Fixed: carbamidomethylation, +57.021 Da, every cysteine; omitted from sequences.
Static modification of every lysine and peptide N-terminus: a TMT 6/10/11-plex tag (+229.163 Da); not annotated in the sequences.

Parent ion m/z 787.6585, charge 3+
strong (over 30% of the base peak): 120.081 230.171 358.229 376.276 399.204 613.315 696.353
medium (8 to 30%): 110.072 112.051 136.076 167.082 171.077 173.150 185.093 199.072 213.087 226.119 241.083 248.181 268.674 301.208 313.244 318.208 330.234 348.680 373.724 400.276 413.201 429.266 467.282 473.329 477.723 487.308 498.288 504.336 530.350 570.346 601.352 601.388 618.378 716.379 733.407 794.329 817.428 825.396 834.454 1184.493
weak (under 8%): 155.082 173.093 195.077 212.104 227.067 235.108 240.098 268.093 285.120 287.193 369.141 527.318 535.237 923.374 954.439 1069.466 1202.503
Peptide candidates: {"QAS[Phospho]DT[Phospho]EEDDFTDNQK": "98%"}
Modifications: phosphorylation on S3 and phosphorylation on T5 | Calculated mass: 2359.9500 Da | Error: +1.6 ppm | Explained intensity: 50% | Bonds covered: 7 of 14 | From protein: Ubinuclein-2 (Ubn2, Q80WC1) | Protein's organism: Mus musculus | Precursor neutral mass: 2359.954 Da | Order taken from the database: S3-F10
Fragment matches:
y1 376.276
y2 504.336
y3 618.378
y4 733.407
y5 834.454
b1 358.229
b2 429.266
y2-NH3 487.308
y3-NH3 601.352
y4-NH3 716.379
y5-NH3 817.428
b3-H3PO4 498.288
b4-H3PO4 613.315
b5-H3PO4 794.329
b6-H3PO4 923.374
a1 330.234
immonium F 120.081
intact tag 230.171

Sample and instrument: Derived from Mus musculus. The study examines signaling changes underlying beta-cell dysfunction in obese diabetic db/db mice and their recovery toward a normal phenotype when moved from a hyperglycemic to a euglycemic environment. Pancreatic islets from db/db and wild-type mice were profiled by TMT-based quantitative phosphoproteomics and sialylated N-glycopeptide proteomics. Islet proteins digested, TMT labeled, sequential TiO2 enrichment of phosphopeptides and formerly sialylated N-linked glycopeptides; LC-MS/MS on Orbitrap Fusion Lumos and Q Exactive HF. Sample details: strain: C57BL/6J; material: pancreatic islets.